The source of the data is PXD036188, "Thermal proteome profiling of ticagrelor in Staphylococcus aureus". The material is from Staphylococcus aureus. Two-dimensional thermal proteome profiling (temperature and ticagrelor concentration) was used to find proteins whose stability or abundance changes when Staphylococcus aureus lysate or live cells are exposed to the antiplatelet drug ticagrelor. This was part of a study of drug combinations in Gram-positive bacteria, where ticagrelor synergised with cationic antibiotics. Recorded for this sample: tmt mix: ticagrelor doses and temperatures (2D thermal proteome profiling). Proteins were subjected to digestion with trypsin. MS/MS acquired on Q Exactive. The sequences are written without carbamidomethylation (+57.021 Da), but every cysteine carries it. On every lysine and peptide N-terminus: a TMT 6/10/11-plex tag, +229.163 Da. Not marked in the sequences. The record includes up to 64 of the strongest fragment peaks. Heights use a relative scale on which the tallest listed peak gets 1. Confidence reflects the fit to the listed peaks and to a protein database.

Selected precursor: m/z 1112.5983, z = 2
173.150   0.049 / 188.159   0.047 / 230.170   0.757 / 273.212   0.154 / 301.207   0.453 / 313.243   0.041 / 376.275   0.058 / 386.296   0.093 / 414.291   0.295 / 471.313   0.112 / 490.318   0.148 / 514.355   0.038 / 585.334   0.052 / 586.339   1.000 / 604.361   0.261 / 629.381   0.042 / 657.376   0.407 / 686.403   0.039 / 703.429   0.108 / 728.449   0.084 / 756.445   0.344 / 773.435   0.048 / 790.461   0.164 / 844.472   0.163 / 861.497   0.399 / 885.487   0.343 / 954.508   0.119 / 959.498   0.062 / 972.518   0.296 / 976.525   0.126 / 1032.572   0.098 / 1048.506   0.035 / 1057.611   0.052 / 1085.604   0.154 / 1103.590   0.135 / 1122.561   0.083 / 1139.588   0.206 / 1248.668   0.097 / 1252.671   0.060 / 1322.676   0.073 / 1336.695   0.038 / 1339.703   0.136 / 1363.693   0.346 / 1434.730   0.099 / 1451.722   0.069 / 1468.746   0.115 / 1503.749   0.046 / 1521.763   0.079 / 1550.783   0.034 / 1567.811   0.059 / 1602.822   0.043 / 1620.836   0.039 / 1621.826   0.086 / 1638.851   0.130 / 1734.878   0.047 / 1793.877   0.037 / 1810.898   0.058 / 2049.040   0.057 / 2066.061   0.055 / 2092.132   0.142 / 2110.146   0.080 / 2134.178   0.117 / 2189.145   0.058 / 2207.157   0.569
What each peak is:
490.318  y2+
604.361  y3+
703.429  y4+
790.461  y5+
861.497  y6+
976.525  y7+
1139.588  y8+
1252.671  y9+
1339.703  y10+
1468.746  y11+
1567.811  y12+
1638.851  y13+
1810.898  y15+
301.207  b1+
414.291  b2+
471.313  b3+
586.339  b4+
657.376  b5+
756.445  b6+
885.487  b7+
972.518  b8+
1085.604  b9+
1248.668  b10+
1363.693  b11+
1434.730  b12+
1521.763  b13+
1620.836  b14+
1734.878  b15+
2092.132  b16+
686.403  y4-NH3+
773.435  y5-NH3+
844.472  y6-NH3+
959.498  y7-NH3+
1122.561  y8-NH3+
1322.676  y10-NH3+
1451.722  y11-NH3+
1550.783  y12-NH3+
1621.826  y13-NH3+
1793.877  y15-NH3+
954.508  b8-H2O+
1503.749  b13-H2O+
1602.822  b14-H2O+
273.212  a1+
386.296  a2+
629.381  a5+
728.449  a6+
1057.611  a9+
1103.590  p-H2O++
230.170  intact tag
Interpretation: ALGDAVESIYDASVNKN 99%
Calculated monoisotopic mass: 2223.1789 Da; Mass error: +1.4 ppm; Explained intensity: 86%; Source protein: Fructose-bisphosphate aldolase class 1 (fda, P67472); Organism: Staphylococcus aureus; Neutral mass: 2223.182 Da; Order not shown by the fragments: none